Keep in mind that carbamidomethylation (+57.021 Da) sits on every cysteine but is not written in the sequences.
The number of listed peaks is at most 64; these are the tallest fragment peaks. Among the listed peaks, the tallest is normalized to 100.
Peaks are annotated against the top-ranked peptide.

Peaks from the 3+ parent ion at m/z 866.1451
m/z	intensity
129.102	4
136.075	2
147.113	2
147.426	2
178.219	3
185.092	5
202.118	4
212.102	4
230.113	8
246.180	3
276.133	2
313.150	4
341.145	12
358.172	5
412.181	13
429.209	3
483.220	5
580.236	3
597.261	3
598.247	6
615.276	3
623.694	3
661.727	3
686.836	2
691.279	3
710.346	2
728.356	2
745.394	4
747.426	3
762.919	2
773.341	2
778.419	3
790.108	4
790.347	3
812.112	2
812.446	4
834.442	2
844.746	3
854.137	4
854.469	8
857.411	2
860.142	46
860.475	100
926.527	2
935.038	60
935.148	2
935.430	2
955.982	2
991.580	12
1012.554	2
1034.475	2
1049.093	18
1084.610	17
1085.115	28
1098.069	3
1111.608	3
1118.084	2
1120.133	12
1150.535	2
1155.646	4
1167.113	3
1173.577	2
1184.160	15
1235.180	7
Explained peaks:
147.113  y1
246.180  y2
935.038  y17++
991.580  y18++
1049.093  y19++
1084.610  y20++
1120.133  y21++
1155.646  y22++
1184.160  y23++
230.113  b2
358.172  b4
429.209  b5
615.276  b7
728.356  b8
129.102  y1-H2O
926.527  y17-NH3++
1111.608  y21-NH3++
212.102  b2-H2O
341.145  b4-NH3
412.181  b5-NH3
483.220  b6-NH3
597.261  b7-H2O
598.247  b7-NH3
710.346  b8-H2O
955.982  b19-H2O++
1118.084  b22-NH3++
1167.113  b23-H2O++
202.118  a2
860.142  p-H2O+++
860.475  p-NH3+++
1085.115  y20++ isotope
Proposed peptide: QTGAAADIPQTAVRHQGPEPLLVVK
Certainty: high
Also possible: none in contention
Molecular formula: C114H190N34O35; Error: +0.1 ppm

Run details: The sample: run type: standard. The fragmentation method was HCD. Sample: chemically synthesised peptides.